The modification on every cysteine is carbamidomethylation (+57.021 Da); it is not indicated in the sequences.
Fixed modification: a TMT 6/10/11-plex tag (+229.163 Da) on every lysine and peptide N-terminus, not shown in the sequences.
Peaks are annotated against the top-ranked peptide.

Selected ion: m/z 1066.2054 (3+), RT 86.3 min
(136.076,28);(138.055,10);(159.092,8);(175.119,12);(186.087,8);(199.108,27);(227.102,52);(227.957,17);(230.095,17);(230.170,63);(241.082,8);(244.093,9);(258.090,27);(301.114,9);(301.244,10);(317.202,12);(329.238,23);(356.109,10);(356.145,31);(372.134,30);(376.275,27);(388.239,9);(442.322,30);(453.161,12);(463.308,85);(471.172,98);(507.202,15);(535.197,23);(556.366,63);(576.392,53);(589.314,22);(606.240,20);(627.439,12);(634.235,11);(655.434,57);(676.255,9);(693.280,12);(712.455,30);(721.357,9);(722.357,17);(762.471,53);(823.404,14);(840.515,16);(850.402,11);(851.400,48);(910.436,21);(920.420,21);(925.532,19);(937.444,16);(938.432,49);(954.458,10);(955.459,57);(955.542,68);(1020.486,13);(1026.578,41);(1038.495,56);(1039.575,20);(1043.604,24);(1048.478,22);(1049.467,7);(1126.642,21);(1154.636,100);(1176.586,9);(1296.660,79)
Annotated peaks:
376.275 y1 +K
463.308 y2 +S
576.392 y3 +I
762.471 y4 +W
925.532 y5 +Y
1039.575 y6 +N
1296.660 y8 +PC
329.238 b1 +V
442.322 b2 +I
556.366 b3 +N
655.434 b4 +V
712.455 b5 +G
840.515 b6 +Q
955.542 b7 +D
1026.578 b8 +A
1154.636 b9 +Q
301.244 a1
627.439 a4
1126.642 a9
186.087 int GQ
199.108 int PE-28
227.102 int PE
230.095 int PC-28
244.093 int QD
258.090 int PC
301.114 int GQD
356.145 int PEE
372.134 int PCN
471.172 int PEED
535.197 int PCNY
634.235 int PEEDY
136.076 Imm-Y
159.092 Imm-W
230.170 intact tag
ID: VINVGQDAQPEEDYLPCNYWISK
Conf.: near certain
Elemental formula: C138[13C]8H220N32[15N]2O44S | Monoisotopic mass: 3195.5952 Da | Mass error: -0.3 ppm | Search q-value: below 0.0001 | Neutral mass: 3195.594 Da | Order not shown by the fragments: P10-L15, P16-C17

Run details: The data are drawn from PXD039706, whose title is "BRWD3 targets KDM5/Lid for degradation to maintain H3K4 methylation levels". Sample from Drosophila melanogaster. Sample conditions: material: embryos; time: 18-24 h after egg laying; extract: anti-HA immunoprecipitation; mixed conditions: BRWD3-HA IP and Oregon-R control IP, 3 replicates each. Enzymatic digestion was performed using trypsin. Note that the data were acquired on Orbitrap Fusion with HCD fragmentation.